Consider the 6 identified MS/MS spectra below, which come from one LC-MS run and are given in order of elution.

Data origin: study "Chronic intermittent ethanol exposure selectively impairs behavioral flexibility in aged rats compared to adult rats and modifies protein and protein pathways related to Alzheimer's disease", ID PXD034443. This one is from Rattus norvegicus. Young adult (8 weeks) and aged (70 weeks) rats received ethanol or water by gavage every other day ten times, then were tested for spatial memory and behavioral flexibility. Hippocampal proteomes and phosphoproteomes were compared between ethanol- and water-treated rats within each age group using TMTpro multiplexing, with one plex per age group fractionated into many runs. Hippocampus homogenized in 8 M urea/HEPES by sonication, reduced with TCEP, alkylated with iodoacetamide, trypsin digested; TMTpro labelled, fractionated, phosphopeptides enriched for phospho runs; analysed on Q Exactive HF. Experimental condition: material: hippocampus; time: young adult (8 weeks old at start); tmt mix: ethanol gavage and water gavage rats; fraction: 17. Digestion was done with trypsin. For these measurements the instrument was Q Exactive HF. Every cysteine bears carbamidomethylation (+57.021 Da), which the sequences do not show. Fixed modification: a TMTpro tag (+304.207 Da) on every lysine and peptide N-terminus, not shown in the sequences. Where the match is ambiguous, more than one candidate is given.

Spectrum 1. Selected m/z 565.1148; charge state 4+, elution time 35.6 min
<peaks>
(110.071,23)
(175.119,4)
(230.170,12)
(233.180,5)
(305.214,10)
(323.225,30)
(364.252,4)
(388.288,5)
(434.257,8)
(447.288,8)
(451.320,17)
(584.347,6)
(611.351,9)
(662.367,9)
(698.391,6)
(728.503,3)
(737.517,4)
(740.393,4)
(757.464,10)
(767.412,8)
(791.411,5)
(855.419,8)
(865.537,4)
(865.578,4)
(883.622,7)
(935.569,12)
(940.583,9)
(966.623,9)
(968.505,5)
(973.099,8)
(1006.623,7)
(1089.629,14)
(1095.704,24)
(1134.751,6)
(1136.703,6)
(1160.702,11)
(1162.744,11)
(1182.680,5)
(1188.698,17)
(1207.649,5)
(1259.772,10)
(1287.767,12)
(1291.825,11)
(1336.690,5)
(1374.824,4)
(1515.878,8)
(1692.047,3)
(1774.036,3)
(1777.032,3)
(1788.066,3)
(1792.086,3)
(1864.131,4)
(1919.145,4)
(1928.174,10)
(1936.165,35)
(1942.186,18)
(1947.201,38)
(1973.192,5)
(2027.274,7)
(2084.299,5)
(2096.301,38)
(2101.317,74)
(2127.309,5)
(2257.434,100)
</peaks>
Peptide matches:
* KQTPVPDKK (90%)
Neutral mass: 2256.430 Da
Order taken from the database: P4-V5, P6-D7
Assignments: 2257.434 parent | 1095.704 y4 | 451.320 y1 | 1291.825 y6 | 1162.744 b5 | 305.214 whole tag | 966.623 b3 | 883.622 y2 | 1134.751 a5 | 737.517 b1 | 865.578 b2 | 1374.824 b7

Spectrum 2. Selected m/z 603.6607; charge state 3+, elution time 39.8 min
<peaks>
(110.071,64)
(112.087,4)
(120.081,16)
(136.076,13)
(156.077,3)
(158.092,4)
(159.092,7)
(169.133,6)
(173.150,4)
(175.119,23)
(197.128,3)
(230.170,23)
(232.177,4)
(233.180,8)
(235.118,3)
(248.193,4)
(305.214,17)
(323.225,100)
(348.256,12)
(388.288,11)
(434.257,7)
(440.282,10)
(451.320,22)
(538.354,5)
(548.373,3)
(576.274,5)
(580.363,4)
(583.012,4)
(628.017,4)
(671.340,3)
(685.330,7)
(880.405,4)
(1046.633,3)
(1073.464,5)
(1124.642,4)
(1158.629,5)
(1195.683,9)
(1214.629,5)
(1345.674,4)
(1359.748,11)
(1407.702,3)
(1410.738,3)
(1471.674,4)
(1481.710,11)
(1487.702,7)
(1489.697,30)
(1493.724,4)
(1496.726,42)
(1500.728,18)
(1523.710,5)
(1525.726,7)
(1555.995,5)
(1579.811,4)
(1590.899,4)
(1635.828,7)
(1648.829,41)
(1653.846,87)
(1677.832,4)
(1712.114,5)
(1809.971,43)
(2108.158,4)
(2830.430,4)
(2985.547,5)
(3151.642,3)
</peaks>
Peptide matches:
* KEEEAYFER (90%)
Neutral mass: 1807.960 Da
Order taken from the database: K1-E4, Y6-E8
Assignments: 175.119 y1 | 305.214 whole tag | 120.081 imm F | 136.076 imm Y | 1195.683 b5 | 685.330 y5 | 1124.642 b4 | 112.087 imm R-NH3 | 158.092 y1-NH3

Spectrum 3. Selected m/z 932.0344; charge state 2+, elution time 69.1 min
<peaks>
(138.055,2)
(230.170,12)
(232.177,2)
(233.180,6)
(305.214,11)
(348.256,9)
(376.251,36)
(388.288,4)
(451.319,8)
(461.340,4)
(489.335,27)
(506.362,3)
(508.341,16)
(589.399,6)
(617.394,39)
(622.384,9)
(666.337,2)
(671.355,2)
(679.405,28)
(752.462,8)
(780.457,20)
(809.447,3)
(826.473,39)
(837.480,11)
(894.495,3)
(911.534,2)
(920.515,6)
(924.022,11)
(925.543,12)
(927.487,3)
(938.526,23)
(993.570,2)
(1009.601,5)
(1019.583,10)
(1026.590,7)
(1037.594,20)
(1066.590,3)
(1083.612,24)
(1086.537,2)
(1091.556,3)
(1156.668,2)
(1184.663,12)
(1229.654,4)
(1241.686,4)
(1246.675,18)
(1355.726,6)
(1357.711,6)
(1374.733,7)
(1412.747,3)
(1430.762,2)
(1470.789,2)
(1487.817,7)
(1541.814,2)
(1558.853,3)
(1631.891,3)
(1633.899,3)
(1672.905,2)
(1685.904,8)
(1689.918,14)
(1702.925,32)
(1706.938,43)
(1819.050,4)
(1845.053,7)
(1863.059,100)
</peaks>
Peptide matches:
* ALQYGTVFGNGK (99%)
Neutral mass: 1862.054 Da
Order taken from the database: none
Assignments: 1863.059 parent | 826.473 y5 | 617.394 b3 | 376.251 b1 | 679.405 y4 | 489.335 b2 | 1083.612 y8 | 938.526 b6 | 1037.594 b7 | 780.457 b4 | 1246.675 y9 | 508.341 y2 | 1184.663 b8 | 925.543 y6 | 305.214 whole tag | 837.480 b5 | 1019.583 b7-H2O | 348.256 a1 | 622.384 y3 | 451.319 y1 | 752.462 a4 | 1026.590 y7 | 1374.733 y10 | 1487.817 y11 | 589.399 a3 | 1357.711 y10-NH3 | 1355.726 b10 | 920.515 b6-H2O | 1009.601 a7 | 461.340 a2 | 1241.686 b9 | 1229.654 y9-NH3 | 1066.590 y8-NH3 | 1412.747 b11 | 809.447 y5-NH3 | 1156.668 a8 | 1470.789 y11-NH3

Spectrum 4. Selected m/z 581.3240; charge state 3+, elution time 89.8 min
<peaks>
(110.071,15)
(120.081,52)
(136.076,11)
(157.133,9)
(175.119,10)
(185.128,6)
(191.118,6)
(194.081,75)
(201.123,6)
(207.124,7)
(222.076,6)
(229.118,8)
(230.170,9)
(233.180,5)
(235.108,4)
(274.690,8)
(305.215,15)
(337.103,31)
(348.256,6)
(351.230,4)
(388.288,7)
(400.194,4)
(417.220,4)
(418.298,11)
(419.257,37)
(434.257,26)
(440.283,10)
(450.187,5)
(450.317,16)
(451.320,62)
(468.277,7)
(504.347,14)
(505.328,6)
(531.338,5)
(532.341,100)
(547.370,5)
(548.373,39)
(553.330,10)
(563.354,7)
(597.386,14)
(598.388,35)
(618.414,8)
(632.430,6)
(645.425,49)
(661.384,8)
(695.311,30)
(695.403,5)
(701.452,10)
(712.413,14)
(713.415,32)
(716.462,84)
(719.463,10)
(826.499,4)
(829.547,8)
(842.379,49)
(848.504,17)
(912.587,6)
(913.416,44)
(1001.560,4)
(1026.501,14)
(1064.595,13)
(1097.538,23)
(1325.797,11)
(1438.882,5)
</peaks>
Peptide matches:
* NIIALAFDYNQR (99%)
Neutral mass: 1740.950 Da
Order taken from the database: D8-Y9, N10-Q11
Assignments: 532.341 b2 | 716.462 b4 | 120.081 imm F | 842.379 y6 | 645.425 b3 | 913.416 y7 | 419.257 b1 | 695.311 y5 | 1097.538 y9 | 305.215 whole tag | 504.347 a2 | 1026.501 y8 | 136.076 imm Y | 175.119 y1 | 157.133 IA-CO internal | 829.547 b5 | 185.128 IA internal | 400.194 y3-NH3 | 417.220 y3

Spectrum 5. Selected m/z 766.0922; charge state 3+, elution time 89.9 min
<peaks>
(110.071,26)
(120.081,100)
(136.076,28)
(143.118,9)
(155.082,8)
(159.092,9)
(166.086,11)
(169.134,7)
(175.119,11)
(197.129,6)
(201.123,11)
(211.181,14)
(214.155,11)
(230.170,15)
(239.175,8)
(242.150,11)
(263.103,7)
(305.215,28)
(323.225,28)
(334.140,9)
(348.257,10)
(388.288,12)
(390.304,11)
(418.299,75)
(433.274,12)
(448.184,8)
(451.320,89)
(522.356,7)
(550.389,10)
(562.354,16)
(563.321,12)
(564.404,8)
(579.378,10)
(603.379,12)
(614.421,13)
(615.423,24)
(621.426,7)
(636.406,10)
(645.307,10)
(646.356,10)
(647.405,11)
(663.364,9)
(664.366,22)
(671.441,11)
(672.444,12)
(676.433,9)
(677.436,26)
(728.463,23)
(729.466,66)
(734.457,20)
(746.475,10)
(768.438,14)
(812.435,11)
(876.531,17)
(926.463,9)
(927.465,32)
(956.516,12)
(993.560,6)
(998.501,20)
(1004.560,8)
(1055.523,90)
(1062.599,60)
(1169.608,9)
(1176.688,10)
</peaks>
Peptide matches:
* LPVGGFADLMGSNGPQK (90%)
Neutral mass: 2295.255 Da
Order taken from the database: P2-V3, F6-G14
Assignments: 120.081 imm F | 451.320 y1 | 418.299 b1 | 305.215 whole tag | 728.463 b5 | 562.354 y2-NH3 | 614.421 b3 | 390.304 a1 | 671.441 b4 | 579.378 y2 | 334.140 FAD internal | 676.433 y3

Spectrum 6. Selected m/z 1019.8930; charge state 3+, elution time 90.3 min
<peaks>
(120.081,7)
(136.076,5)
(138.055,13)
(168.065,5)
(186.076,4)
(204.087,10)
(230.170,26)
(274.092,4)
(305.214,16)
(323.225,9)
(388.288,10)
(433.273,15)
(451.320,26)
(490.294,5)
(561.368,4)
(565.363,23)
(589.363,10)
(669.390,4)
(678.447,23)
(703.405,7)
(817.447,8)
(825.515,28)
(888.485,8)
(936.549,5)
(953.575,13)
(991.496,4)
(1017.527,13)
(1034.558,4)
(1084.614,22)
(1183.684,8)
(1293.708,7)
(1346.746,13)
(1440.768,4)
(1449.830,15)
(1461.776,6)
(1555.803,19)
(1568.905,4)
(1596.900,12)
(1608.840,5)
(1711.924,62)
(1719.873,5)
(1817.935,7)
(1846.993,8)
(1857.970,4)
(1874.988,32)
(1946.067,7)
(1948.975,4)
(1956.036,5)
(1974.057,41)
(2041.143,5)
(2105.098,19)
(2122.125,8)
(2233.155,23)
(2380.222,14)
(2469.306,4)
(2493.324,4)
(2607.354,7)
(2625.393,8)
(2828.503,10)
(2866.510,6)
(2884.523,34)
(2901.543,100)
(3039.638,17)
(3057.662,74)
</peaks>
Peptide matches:
* QGVNNAEKFDYVMQFLNK (99%)
Neutral mass: 3056.657 Da
Order taken from the database: none
Assignments: 3057.662 parent | 1711.924 b10 | 1974.057 b12 | 1874.988 b11 | 825.515 y4 | 451.320 y1 | 565.363 y2 | 2233.155 b14 | 678.447 y3 | 1084.614 y6 | 2105.098 b13 | 305.214 whole tag | 433.273 b1 | 1449.830 b8 | 2380.222 b15 | 1346.746 y8 | 1017.527 b7 | 953.575 y5 | 1596.900 b9 | 589.363 b3 | 817.447 b5 | 2625.393 y17 | 1846.993 a11 | 1183.684 y7 | 888.485 b6 | 2607.354 b17 | 703.405 b4 | 120.081 imm F | 1946.067 a12 | 1461.776 y9 | 2041.143 y11 | 1608.840 y10 | 936.549 y5-NH3 | 490.294 b2 | 1956.036 b12-H2O | 136.076 imm Y | 561.368 a3 | 1857.970 b11-NH3 | 2469.306 y15 | 2493.324 b16 | 1568.905 a9